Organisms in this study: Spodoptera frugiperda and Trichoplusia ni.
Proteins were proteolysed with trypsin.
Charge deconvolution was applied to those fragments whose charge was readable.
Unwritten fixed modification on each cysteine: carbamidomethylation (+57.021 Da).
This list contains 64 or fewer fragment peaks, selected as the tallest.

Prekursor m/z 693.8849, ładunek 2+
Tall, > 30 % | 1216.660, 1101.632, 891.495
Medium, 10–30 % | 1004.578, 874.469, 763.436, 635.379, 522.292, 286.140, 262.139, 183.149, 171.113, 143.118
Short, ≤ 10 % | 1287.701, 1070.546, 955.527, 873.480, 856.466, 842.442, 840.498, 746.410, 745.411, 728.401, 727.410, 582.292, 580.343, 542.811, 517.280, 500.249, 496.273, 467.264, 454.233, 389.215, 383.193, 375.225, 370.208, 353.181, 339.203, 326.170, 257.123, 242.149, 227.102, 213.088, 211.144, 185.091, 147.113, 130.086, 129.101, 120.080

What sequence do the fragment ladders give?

For precursor m/z 693.8849 and charge 2+: neutral mass 1385.755 Da.

y ions: C-terminus first, starting mass water plus a proton (19.018):
y1 147.113: +128.095 = K
y2 262.139: +115.026 = D
y3 375.225: +113.086 = L/I
y4 522.292: +147.067 = F
y5 635.379: +113.087 = L/I
y6 763.436: +128.057 = Q
y7 891.495: +128.059 = Q
y8 1004.578: +113.083 = L/I
y9 1101.632: +97.054 = P
y10 1216.660: +115.028 = D
y11 1287.701: +71.041 = A
Between the last y ion and the whole peptide (MH+): 99.06 = V

We read the b series from the N-terminus, starting from a proton (1.007):
b2 171.113: +170.106 = tentatively A + V, or G + L/I, order unknown
b3 286.140: +115.027 = D
b4 383.193: +97.053 = P
b5 496.273: +113.080 = L/I

VADPIQQLFLDK is the matched peptide, and its calculated mass is 1385.755 Da. The mass differences alone cannot distinguish L from I.

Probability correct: 0.99
Fragment matches:
* 1101.63 = y9
* 891.50 = y7
* 1216.66 = y10
* 874.47 = y7-NH3
* 1004.58 = y8
* 183.15 = int(PI-CO)
* 763.44 = y6
* 522.29 = y4
* 171.11 = b2
* 286.14 = b3
* 143.12 = a2
* 262.14 = y2
* 635.38 = y5
* 375.23 = y3
* 1287.70 = y11
* 211.14 = int(PI)
* 339.20 = int(PIQ)
* 580.34 = int(PIQQL)
* 467.26 = int(PIQQ)
* 213.09 = int(DP)
* 147.11 = y1
* 746.41 = y6-NH3
* 873.48 = y7-H2O
* 727.41 = int(PIQQLF)
* 185.09 = int(DP-CO)
* 326.17 = int(DPI)
* 370.21 = int(IQQ)
* 257.12 = int(QQ)
* 129.10 = y1-H2O
* 383.19 = b4
* 242.15 = int(IQ)
* 542.81 = y9-NH3++
* 130.09 = y1-NH3
* 454.23 = int(DPIQ)
* 120.08 = immonium F
* 496.27 = b5
* 517.28 = int(QQLF)